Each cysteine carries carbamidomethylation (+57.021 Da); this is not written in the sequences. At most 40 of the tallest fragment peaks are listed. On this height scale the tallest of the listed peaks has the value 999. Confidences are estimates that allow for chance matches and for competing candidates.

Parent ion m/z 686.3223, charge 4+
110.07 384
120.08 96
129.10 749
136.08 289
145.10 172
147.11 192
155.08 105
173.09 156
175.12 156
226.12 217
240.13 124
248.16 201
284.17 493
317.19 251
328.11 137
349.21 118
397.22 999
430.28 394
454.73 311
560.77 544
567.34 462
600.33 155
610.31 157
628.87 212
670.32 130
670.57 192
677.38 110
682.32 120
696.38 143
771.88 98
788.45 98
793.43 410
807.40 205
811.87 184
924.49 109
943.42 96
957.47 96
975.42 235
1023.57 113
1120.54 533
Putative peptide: ATAEKVNQDM[Oxidation]CMKVPDDPEHLAAR [0.55] or ATAEKVNQDMCM[Oxidation]KVPDDPEHLAAR [0.45]
Source protein: Lambda-crystallin homolog (CRYL1, Q9Y2S2)
Residues: 275-298
Protein's organism: Homo sapiens
Observed mass: 2741.260 Da
Fragment matches under the best match:
110.07	imm(H)
145.10	a2
155.08	b2-H2O
173.09	b2
175.12	y1
226.12	b3-H2O
284.17	y5++
317.19	y3
328.11	int PDD
397.22	y7++
430.28	y4
454.73	y8++
560.77	y10++
567.34	y5
600.33	b6
610.31	y11++
670.32	precursor-CH4SO++++
670.57	precursor-CH4SO++++ iso1
696.38	y6
793.43	y7
811.87	b14++
957.47	b9
975.42	b17++
1120.54	y10

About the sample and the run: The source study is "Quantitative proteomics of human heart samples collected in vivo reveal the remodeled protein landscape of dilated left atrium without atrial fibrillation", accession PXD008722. The specimen is from Homo sapiens. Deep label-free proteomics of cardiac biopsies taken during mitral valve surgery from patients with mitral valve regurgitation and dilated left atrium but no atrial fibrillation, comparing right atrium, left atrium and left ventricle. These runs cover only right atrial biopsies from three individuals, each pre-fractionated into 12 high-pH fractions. Sample details: material: right atrium biopsy; clinical group: mitral valve regurgitation; fraction: 2. Proteolysis was carried out with trypsin. MS/MS on Q Exactive, fragmentation by HCD.